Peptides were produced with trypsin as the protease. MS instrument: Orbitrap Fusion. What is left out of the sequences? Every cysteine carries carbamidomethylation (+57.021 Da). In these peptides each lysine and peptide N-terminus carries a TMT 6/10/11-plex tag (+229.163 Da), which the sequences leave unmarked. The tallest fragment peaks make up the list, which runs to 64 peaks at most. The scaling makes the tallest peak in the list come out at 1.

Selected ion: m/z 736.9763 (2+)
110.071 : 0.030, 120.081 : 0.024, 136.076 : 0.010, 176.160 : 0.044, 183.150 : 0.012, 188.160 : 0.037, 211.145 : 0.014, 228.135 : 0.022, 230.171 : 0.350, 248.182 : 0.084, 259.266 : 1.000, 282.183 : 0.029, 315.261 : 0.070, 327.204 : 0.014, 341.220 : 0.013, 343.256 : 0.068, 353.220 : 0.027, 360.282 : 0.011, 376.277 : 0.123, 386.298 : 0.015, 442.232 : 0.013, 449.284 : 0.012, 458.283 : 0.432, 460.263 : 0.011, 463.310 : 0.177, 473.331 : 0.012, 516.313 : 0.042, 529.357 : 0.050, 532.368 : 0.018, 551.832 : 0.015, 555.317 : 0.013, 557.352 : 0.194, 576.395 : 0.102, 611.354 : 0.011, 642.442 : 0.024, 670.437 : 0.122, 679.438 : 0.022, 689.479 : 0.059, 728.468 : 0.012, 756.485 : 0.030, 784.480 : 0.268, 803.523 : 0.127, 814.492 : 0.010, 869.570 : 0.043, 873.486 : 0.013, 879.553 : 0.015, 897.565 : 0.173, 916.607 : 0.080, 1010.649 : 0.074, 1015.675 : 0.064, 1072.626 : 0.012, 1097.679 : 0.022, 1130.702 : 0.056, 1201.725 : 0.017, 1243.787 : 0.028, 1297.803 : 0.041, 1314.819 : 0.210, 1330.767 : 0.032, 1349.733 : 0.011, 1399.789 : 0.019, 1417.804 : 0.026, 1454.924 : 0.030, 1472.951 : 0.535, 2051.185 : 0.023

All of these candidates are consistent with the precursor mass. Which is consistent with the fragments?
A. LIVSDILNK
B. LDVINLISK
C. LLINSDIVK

Selected: B, LDVINLISK. Matched fragment ions of the b and y series: 5 for A, 16 for B and 4 for C.

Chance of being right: 99%
Annotation:
int(IN)	228.135
whole tag	230.171
a1	315.261
int(VIN)	327.204
int(INL)	341.220
b1	343.256
y1	376.277
int(DVIN)	442.232
b2	458.283
y2	463.310
a3	529.357
b3	557.352
y3	576.395
a4	642.442
b4	670.437
y4	689.479
p-17^2+	728.468
a5	756.485
b5	784.480
y5	803.523
a6	869.570
b6-18	879.553
b6	897.565
y6	916.607
b7	1010.649
y7	1015.675
b8	1097.679
y8	1130.702
p	1472.951
Apparently also in the isolation window: TEVKDAVESIFGVK (3+, m/z 737.11): b2 460.263, y3 532.368, y4 679.438, b7 1201.725, b8 1330.767, b9 1417.804